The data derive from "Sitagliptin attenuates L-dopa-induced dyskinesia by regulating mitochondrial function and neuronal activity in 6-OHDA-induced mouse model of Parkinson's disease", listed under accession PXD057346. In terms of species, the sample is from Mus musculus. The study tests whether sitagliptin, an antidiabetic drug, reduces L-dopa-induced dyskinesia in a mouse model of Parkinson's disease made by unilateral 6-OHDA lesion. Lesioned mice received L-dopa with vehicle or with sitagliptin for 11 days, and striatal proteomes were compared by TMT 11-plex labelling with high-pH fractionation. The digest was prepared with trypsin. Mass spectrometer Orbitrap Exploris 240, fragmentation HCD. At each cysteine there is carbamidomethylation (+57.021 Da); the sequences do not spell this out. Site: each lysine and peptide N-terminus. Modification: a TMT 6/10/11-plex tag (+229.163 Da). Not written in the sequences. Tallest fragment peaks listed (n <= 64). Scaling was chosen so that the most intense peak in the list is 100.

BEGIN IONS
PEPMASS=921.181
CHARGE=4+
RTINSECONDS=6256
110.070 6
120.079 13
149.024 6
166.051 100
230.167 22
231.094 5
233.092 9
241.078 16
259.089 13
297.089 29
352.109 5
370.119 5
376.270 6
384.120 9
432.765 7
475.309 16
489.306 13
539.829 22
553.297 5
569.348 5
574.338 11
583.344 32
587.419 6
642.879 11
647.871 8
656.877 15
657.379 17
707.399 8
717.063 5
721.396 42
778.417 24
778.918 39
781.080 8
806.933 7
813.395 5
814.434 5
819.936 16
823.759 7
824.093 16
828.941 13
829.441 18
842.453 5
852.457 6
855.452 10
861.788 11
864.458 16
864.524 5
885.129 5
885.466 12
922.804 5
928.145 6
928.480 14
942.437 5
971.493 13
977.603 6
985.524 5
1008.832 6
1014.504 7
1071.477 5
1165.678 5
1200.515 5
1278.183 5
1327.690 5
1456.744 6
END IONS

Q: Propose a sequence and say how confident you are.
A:
1. KYGGITSFENTAIEVDREIAEEEEESMM(ox), secure

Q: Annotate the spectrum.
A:
mz,ion
120.079,imm(F)
166.051,y1
230.167,whole tag
231.094,internal EE-CO
233.092,y2-CH4SO
241.078,internal EE-H2O
259.089,internal EE
297.089,y2
384.120,y3
432.765,b4(2+)
489.306,b5(2+)
539.829,b6(2+)
574.338,b7-H2O(2+)
583.344,b7(2+)
587.419,b1
647.871,b8-H2O(2+)
656.877,b8(2+)
657.379,b8(2+)+i
721.396,b9(2+)
778.417,b10(2+)
778.918,b10(2+)+i
819.936,b11-H2O(2+)
823.759,b18(3+)
824.093,b18(3+)+i
828.941,b11(2+)
829.441,b11(2+)+i
855.452,b12-H2O(2+)
864.458,b12(2+)
864.524,b4
885.129,b20(3+)
885.466,b20(3+)+i
928.145,b21(3+)
928.480,b21(3+)+i
977.603,b5
985.524,b14(2+)
1165.678,b7

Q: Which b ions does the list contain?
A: b1, b4, b5, b6, b7, b8, b9, b10, b11, b12, b14, b18, b20 and b21.

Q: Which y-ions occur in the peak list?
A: y1, y2 and y3.

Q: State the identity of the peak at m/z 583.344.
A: The peak at m/z 583.344 is assigned to b7(2+), which represents the first 7 residues (KYGGITS), charge 2+.

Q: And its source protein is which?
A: Sodium-dependent proline transporter (Slc6a7, Q6PGE7), residues 610 to 637.